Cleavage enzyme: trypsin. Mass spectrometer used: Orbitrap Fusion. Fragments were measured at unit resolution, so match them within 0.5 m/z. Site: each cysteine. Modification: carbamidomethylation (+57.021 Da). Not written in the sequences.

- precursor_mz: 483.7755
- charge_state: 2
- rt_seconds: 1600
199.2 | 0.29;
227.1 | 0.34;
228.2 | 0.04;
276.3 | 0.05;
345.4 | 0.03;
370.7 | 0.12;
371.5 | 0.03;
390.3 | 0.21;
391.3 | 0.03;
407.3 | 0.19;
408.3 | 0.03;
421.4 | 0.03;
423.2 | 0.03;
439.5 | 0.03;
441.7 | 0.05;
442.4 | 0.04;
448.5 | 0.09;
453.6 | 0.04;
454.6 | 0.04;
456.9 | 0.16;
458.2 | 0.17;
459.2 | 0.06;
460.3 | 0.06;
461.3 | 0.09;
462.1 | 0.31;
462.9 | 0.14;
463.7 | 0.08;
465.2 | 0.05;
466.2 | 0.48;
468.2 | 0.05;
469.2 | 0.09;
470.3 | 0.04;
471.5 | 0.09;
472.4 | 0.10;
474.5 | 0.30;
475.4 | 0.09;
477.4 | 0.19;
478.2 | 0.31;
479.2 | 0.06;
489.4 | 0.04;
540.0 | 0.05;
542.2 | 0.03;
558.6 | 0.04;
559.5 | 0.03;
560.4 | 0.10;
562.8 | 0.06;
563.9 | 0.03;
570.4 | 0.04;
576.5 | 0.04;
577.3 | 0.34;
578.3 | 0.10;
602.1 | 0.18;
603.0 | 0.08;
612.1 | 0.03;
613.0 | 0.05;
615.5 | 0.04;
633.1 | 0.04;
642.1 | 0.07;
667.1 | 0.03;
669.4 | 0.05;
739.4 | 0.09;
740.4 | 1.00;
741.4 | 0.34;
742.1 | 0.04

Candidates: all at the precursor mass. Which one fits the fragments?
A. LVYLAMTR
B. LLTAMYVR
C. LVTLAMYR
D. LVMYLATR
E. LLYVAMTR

E

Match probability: 0.99
Marked peaks:
276.3  y_2+ +TR
407.3  y_3+ +M
478.2  y_4+ +A
577.3  y_5+ +V
740.4  y_6+ +Y
370.7  y_6++
227.1  b_2+ +LL
390.3  b_3+ +Y
489.4  b_4+ +V
560.4  b_5+ +A
199.2  a_2+
391.3  b_3+ 13C
408.3  y_3+ 13C
479.2  y_4+ 13C
578.3  y_5+ 13C
741.4  y_6+ 13C